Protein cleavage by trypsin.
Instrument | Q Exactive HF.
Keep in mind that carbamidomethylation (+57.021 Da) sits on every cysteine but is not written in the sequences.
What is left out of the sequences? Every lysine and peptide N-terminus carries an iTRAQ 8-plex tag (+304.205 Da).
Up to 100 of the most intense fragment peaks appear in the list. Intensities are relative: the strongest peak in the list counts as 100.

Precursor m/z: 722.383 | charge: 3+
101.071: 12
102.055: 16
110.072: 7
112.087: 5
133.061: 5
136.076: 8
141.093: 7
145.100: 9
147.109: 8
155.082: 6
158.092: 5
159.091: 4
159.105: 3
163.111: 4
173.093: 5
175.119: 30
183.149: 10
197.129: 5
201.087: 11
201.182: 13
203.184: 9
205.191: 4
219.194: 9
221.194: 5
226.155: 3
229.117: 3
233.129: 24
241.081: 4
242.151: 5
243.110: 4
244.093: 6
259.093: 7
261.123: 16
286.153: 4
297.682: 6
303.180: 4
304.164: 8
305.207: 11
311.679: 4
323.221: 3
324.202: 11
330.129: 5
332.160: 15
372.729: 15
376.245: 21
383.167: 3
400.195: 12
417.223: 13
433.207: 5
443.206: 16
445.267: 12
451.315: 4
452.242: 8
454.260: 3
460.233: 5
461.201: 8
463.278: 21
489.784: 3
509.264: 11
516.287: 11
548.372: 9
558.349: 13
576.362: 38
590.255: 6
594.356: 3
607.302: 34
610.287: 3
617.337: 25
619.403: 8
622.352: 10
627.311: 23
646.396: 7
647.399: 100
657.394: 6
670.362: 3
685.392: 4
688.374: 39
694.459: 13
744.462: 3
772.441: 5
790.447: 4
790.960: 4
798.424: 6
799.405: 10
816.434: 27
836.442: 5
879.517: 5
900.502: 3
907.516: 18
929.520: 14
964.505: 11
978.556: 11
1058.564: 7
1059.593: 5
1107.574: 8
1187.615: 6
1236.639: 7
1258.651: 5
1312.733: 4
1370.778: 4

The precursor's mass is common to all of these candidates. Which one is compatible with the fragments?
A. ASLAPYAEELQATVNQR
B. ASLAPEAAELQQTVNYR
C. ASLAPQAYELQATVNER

Option A.

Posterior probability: 99%
Peak assignments: 101.071 imm(Q), 102.055 imm(E), 112.087 imm(R-NH3), 136.076 imm(Y), 155.082 internal AT-H2O, 158.092 y1-NH3, 173.093 internal AT, 175.119 y1, 201.087 internal AE, 233.129 internal PY-CO, 241.081 internal EE-H2O, 242.151 internal LQ, 243.110 internal NQ, 259.093 internal EE, 261.123 internal PY, 286.153 y2-NH3, 303.180 y2, 330.129 internal AEE, 332.160 internal APY, 376.245 b1, 400.195 y3-NH3, 417.223 y3, 445.267 b2-H2O, 461.201 internal PYAE, 463.278 b2, 516.287 y4, 548.372 a3, 558.349 b3-H2O, 576.362 b3, 617.337 y5, 647.399 b4, 670.362 y6-H2O, 688.374 y6, 744.462 b5, 798.424 y7-H2O, 799.405 y7-NH3, 816.434 y7, 907.516 b6, 929.520 y8, 978.556 b7, 1058.564 y9, 1187.615 y10, 1236.639 b9, 1258.651 y11